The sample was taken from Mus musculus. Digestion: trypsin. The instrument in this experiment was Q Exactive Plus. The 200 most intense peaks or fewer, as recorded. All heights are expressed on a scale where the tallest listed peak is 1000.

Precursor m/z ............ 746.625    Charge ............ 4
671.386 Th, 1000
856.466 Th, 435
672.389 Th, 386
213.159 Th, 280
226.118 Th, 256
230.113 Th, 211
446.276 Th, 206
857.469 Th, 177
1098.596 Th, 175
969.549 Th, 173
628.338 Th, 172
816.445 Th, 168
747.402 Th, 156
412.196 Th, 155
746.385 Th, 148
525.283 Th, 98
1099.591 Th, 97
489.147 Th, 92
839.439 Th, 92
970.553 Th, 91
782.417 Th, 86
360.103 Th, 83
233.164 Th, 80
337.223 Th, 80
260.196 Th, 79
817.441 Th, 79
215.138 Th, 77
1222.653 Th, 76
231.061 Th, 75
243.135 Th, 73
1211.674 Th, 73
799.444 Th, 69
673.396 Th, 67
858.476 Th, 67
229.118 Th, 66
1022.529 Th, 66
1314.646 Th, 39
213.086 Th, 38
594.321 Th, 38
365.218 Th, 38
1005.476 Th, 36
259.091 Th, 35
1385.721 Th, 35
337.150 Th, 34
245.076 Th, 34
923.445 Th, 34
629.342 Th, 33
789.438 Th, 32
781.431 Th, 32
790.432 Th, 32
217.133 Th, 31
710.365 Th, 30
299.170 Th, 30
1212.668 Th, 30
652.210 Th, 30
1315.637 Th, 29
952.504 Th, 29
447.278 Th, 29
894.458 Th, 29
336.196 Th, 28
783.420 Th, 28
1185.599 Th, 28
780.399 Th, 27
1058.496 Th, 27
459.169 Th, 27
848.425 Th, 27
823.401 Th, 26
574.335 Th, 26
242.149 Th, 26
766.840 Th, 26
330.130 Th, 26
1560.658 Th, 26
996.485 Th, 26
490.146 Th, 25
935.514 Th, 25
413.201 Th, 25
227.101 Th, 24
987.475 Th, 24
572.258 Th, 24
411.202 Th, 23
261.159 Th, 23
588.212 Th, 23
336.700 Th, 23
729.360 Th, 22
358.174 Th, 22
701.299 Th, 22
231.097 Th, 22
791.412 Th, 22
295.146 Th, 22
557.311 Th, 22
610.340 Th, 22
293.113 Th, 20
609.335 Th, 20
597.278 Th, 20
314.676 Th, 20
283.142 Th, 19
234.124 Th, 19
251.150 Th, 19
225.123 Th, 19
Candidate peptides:
- IVDDEEYEKKDNFFIELGQPQWLK: 0.99
Modified residues: none; Monoisotopic mass: 2982.4651 Da; Explained intensity: 68%; Residues the ladder does not order: I1-V2, D3-E5, Y7-F14, L23-K24
Peaks accounted for: b(2) (213.159), int. IE-CO (215.138), int. IE-H2O (225.123), int. QP (226.118), int. DD (231.061), int. EE-CO (231.097), int. FI-CO (233.164), int. IE (243.135), int. DE (245.076), int. EE (259.091), y(2) (260.196), int. FI (261.159), int. EY (293.113), int. FF (295.146), int. LGQ (299.170), int. VDD (330.130), y(5) 2+ (336.196), y(5) 2+ isotope (336.700), int. DDE (360.103), int. PQW (412.196), int. PQW isotope (413.201), y(3) (446.276), y(3) isotope (447.278), int. VDDE (459.169), int. DDEE (489.147), int. DDEE isotope (490.146), int. PQWL (525.283), y(4)-NH3 (557.311), b(5) (572.258), y(4) (574.335), y(5) (671.386), y(5) isotope (672.389), y(5) 2nd isotope (673.396), b(6) (701.299), y(6)-NH3 (782.417), y(6)-NH3 isotope (783.420), y(6) (799.444), y(7)-NH3 (839.439), y(7) (856.466), y(7) isotope (857.469), y(7) 2nd isotope (858.476), y(8) (969.549), y(8) isotope (970.553), y(9) (1098.596), y(9) isotope (1099.591), y(10) (1211.674), y(10) isotope (1212.668)